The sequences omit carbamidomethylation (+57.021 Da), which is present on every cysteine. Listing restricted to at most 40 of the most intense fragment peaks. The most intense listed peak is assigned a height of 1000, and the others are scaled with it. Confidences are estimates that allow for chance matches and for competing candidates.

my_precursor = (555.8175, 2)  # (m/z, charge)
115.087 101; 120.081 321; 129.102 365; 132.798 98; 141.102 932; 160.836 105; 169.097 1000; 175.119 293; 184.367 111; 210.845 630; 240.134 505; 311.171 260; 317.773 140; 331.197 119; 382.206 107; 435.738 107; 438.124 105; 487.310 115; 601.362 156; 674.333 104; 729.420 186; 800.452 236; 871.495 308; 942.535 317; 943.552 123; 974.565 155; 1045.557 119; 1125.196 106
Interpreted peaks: 175.119 -> y1+ +R | 601.362 -> y5+ | 729.420 -> y6+ +Q | 800.452 -> y7+ +A | 871.495 -> y8+ +A | 942.535 -> y9+ +A | 169.097 -> b2+ +AP | 240.134 -> b3+ +A | 311.171 -> b4+ +A | 382.206 -> b5+ +A | 141.102 -> a2+
Proposed sequence: APAAAQALLER, 0.99
PTMs: none | Molecular formula: C48H83N15O15 | Mass error: +1.0 ppm | Bonds covered: 6 of 10 | Taxon: Cupriavidus necator | Neutral mass: 1109.620 Da

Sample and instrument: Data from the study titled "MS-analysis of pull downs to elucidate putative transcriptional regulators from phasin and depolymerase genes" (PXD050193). Sample from Cupriavidus necator H16. The sample: strain: Re2058/pCB113 (derived from H16); material: promoter pull-down eluate from crude protein extract; medium: mineral salts medium with canola oil and urea; treatment: promoter DNA pull-down. Proteins were digested with trypsin. Instrument for these spectra: Q Exactive HF. Fragment m/z values are singly charged equivalents where a charge could be assigned, and as recorded otherwise.